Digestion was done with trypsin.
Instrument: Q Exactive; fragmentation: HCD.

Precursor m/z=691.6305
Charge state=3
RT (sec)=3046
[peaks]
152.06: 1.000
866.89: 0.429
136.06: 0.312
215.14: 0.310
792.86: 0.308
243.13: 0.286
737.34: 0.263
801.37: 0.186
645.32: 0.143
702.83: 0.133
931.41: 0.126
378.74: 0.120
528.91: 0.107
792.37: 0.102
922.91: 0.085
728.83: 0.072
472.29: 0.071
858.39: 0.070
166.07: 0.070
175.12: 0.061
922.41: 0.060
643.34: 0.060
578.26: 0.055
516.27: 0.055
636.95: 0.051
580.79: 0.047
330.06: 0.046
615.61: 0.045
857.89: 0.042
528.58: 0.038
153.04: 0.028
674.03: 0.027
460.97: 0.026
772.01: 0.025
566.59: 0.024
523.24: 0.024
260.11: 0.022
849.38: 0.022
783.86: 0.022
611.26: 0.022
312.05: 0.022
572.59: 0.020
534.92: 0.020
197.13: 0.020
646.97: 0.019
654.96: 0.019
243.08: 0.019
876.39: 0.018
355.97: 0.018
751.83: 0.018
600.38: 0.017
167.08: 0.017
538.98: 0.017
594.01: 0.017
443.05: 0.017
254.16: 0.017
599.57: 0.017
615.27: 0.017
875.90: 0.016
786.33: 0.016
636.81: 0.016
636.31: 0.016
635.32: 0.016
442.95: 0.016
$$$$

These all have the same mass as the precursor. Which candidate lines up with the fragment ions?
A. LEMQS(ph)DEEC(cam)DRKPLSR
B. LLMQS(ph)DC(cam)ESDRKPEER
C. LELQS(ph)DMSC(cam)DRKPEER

Answer: A

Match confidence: secure
Explained peaks: 866.89 y14-98^2+, 215.14 a2, 243.13 b2, 737.34 y12-98^2+, 801.37 y13-98^2+, 645.32 y10^2+, 702.83 y11^2+, 931.41 y15-98^2+, 378.74 y6^2+, 472.29 y4, 175.12 y1, 516.27 y8^2+, 580.79 y9^2+, 260.11 int(MQ), 600.38 y5, 786.33 y12^2+, 636.81 y10-18^2+ isotope, 636.31 y10-18^2+